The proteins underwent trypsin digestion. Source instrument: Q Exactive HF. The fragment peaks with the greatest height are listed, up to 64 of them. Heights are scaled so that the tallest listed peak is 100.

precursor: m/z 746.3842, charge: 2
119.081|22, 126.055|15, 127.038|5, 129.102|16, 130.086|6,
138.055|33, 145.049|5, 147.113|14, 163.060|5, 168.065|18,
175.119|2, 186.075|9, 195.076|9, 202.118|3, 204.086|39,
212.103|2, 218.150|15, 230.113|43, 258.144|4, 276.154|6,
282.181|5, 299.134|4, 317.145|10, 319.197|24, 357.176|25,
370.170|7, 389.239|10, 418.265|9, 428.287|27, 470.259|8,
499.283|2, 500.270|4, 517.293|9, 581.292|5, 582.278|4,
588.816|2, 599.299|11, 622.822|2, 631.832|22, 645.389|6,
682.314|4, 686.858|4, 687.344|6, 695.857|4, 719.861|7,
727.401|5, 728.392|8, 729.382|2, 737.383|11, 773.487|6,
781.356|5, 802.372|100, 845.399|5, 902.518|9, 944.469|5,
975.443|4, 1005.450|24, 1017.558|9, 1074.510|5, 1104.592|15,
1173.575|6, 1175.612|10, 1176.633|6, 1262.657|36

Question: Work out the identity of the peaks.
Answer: y1-H2O 129.10, y1-NH3 130.09, y1 147.11, a2 202.12, b2-H2O 212.10, y2 218.15, b2 230.11, b3-H2O 299.13, b3 317.15, y3 319.20, b4-H2O 370.17, y4 418.27, y12-H2O++ 622.82, y12++ 631.83, y6 645.39, y13-H2O++ 686.86, y13-NH3++ 687.34, y13++ 695.86, prec-H2O++ 737.38, y7 773.49, b9 975.44, y9 1017.56, b10 1074.51, y10 1104.59, b11 1173.58, y11 1175.61, y12 1262.66

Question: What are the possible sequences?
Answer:
* TQSASDEKQVVTAK	0.99

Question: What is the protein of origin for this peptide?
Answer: Apoptosis-inducing factor 1, mitochondrial (A0A7M7GBC5), residues 627 to 640; number of other genes with the same peptide: 1.

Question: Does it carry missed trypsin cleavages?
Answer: 1, located after K8.